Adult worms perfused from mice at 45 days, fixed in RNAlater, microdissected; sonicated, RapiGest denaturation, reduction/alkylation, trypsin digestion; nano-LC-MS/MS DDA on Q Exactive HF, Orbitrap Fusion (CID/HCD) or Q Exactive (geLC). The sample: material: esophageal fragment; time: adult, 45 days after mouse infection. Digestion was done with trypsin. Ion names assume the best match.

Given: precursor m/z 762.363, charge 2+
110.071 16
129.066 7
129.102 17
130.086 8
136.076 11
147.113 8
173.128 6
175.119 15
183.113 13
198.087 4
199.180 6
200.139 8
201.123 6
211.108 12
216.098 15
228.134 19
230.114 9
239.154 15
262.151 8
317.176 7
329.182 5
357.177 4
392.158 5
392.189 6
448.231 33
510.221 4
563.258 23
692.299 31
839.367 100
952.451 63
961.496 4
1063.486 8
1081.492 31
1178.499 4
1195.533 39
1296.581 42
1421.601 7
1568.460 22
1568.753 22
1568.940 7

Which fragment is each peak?
mz,ion
175.12,y(1)
262.15,y(2)
448.23,y(3)
563.26,y(4)
692.30,y(5)
839.37,y(6)
952.45,y(7)
1081.49,y(8)
1195.53,y(9)
1296.58,y(10)
228.13,b(2)
329.18,b(3)
1063.49,y(8)-H2O
211.11,b(2)-NH3
200.14,a(2)
198.09,int(NT-H2O)
216.10,int(NT)
357.18,int(NEL)

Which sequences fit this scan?
LNTNELFEDWSR - confident

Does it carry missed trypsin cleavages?
It has none.